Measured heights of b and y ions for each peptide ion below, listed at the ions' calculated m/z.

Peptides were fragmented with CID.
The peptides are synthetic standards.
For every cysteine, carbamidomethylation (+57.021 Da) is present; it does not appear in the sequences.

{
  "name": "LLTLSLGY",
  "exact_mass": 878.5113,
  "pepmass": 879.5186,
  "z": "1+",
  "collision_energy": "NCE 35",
  "mz_values": [328.223, 352.187, 439.219, 441.307, 528.339, 552.303, 641.423, 653.350, 698.445, 766.435],
  "intensity_values": [8, 8, 17, 10, 50, 17, 100, 44, 73, 2],
  "ann": ["b3", "y3", "y4", "b4", "b5", "y5", "b6", "y6", "b7", "y7"]
}

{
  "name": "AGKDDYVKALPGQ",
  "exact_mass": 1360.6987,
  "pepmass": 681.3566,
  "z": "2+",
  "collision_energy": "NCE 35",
  "mz_values": [204.098, 301.151, 372.188, 414.235, 487.215, 531.285, 553.280, 579.811, 608.322, 613.367, 617.327, 645.838, 650.278, 712.435, 749.346, 875.499, 877.441, 948.479, 990.525, 1061.563, 1105.552],
  "intensity_values": [2, 44, 4, 8, 13, 2, 1, 7, 10, 21, 16, 6, 16, 11, 17, 8, 8, 6, 8, 100, 11],
  "ann": ["y2", "y3", "b4", "y4", "b5", "b10 2+", "y10 2+", "b11 2+", "b12 2+", "y6", "y11 2+", "y12 2+", "b6", "y7", "b7", "y8", "b8", "b9", "y9", "b10", "y10"]
}

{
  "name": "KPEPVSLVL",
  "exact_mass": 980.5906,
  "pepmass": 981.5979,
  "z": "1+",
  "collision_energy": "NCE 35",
  "mz_values": [355.198, 551.319, 627.408, 638.351, 751.435, 756.450, 850.503, 853.503],
  "intensity_values": [3, 7, 22, 5, 48, 5, 100, 7],
  "ann": ["b3", "b5", "y6", "b6", "b7", "y7", "b8", "y8"]
}

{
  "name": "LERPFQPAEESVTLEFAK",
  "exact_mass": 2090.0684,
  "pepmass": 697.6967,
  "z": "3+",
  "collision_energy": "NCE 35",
  "mz_values": [218.150, 243.134, 322.182, 354.700, 365.218, 386.211, 399.235, 404.234, 434.737, 447.750, 470.256, 494.261, 496.288, 512.271, 534.777, 576.793, 599.299, 607.345, 612.311, 642.815, 643.356, 660.838, 708.393, 724.867, 742.873, 771.415, 798.401, 799.415, 807.461, 846.928, 863.936, 868.468, 894.493, 924.978, 937.470, 939.505, 972.989, 989.499, 1023.536, 1068.547, 1152.578, 1197.590, 1223.615, 1284.622, 1320.668],
  "intensity_values": [5, 4, 3, 7, 17, 23, 12, 4, 8, 4, 45, 41, 5, 9, 52, 12, 67, 47, 13, 51, 29, 68, 100, 5, 52, 65, 7, 47, 33, 12, 47, 4, 44, 16, 19, 27, 16, 4, 31, 11, 28, 1, 4, 1, 11],
  "ann": ["y2", "b2", "b5 2+", "y6 2+", "y3", "b6 2+", "b3", "y7 2+", "b7 2+", "y8 2+", "b8 2+", "y4", "b4", "y9 2+", "b9 2+", "y10 2+", "b10 2+", "y5", "y11 2+", "b11 2+", "b5", "y12 2+", "y6", "y13 2+", "b13 2+", "b6", "y14 2+", "b14 2+", "y7", "y15 2+", "b15 2+", "b7", "y8", "y16 2+", "b16 2+", "b8", "b17 2+", "y17 2+", "y9", "b9", "y10", "b10", "y11", "b11", "y12"]
}

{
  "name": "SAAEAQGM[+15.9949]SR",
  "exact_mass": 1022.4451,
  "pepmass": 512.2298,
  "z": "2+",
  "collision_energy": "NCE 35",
  "mz_values": [159.076, 175.119, 230.114, 262.151, 333.155, 359.156, 397.677, 409.186, 430.193, 433.195, 466.208, 468.714, 558.252, 594.266, 615.273, 665.304, 762.309, 794.346, 849.341, 865.383],
  "intensity_values": [6, 4, 13, 13, 6, 31, 7, 13, 43, 100, 84, 5, 31, 68, 6, 84, 13, 30, 5, 18],
  "ann": ["b2", "y1", "b3", "y2", "y6 2+", "b4", "y7 2+", "y3", "b5", "y8 2+", "y4", "y9 2+", "b6", "y5", "b7", "y6", "b8", "y7", "b9", "y8"]
}

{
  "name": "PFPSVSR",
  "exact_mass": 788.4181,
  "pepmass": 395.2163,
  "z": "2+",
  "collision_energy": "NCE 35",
  "mz_values": [245.128, 273.156, 346.690, 448.251, 545.304],
  "intensity_values": [37, 8, 2, 1, 100],
  "ann": ["b2", "y5 2+", "y6 2+", "y4", "y5"]
}

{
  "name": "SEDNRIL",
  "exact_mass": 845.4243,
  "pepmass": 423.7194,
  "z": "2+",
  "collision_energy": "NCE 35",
  "mz_values": [132.102, 217.082, 245.186, 332.109, 358.172, 380.203, 401.287, 515.330, 602.253, 630.357, 715.337],
  "intensity_values": [12, 49, 7, 9, 16, 2, 21, 14, 7, 100, 42],
  "ann": ["y1", "b2", "y2", "b3", "b6 2+", "y6 2+", "y3", "y4", "b5", "y5", "b6"]
}